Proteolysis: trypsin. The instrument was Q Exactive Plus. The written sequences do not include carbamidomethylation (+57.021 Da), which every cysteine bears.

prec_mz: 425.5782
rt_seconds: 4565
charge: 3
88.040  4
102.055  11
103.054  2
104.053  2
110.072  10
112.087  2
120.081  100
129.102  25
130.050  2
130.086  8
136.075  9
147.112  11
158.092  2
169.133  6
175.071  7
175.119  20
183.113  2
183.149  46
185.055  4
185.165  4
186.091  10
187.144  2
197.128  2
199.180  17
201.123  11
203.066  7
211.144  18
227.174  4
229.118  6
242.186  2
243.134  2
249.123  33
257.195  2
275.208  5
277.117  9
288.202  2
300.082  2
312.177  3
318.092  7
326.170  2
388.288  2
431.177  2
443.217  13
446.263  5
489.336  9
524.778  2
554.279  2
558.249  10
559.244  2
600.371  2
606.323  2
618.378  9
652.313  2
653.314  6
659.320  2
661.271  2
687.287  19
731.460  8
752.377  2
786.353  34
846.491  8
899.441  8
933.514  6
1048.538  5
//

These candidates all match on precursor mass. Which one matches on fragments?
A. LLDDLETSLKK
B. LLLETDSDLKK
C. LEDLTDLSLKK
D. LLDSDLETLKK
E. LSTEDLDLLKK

Which one? D, LLDSDLETLKK. Matched b and y ions: 7 for A, 6 for B, 4 for C, 11 for D and 5 for E.

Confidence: 0.99
Peak labels:
mz,ion
88.040,Imm-D
102.055,Imm-E
129.102,y(1)-H2O
130.086,y(1)-NH3
147.112,y(1)
199.180,a(2)
227.174,b(2)
257.195,y(2)-H2O
275.208,y(2)
388.288,y(3)
489.336,y(4)
524.778,y(9)++
600.371,y(5)-H2O
618.378,y(5)
731.460,y(6)
846.491,y(7)
933.514,y(8)
1048.538,y(9)